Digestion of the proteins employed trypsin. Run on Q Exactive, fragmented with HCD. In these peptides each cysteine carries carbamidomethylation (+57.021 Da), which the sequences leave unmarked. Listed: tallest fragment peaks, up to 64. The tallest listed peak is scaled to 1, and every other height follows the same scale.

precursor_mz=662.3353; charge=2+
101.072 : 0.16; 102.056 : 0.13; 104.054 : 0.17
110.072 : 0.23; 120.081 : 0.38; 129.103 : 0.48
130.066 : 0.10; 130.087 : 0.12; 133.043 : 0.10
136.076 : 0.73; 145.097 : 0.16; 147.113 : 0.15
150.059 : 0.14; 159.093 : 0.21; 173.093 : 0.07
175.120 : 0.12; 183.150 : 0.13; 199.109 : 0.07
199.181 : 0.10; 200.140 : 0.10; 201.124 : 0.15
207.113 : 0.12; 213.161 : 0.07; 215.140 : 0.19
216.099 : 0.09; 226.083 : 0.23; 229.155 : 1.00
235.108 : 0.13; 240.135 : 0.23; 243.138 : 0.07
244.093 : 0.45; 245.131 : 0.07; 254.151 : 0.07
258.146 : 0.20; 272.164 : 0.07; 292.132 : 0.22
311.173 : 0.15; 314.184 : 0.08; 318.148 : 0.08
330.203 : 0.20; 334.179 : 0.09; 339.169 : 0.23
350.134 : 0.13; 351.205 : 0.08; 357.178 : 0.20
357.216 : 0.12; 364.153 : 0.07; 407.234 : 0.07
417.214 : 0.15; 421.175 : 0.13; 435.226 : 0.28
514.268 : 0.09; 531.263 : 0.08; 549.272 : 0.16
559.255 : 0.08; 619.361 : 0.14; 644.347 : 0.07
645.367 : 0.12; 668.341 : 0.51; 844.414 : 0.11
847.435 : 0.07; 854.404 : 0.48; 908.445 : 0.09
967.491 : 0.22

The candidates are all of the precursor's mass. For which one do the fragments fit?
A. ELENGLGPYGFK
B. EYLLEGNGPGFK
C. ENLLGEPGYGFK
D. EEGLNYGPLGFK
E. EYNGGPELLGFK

It's C: ENLLGEPGYGFK.

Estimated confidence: confident
Interpreted peaks:
147.113	y1
351.205	y3
514.268	y4
668.341	y6
854.404	y8
967.491	y9
244.093	b2
357.178	b3
129.103	y1-H2O
130.087	y1-NH3
334.179	y3-NH3
226.083	b2-H2O
339.169	b3-H2O
102.056	a1
216.099	a2
318.148	internal PGY
120.081	immonium F
136.076	immonium Y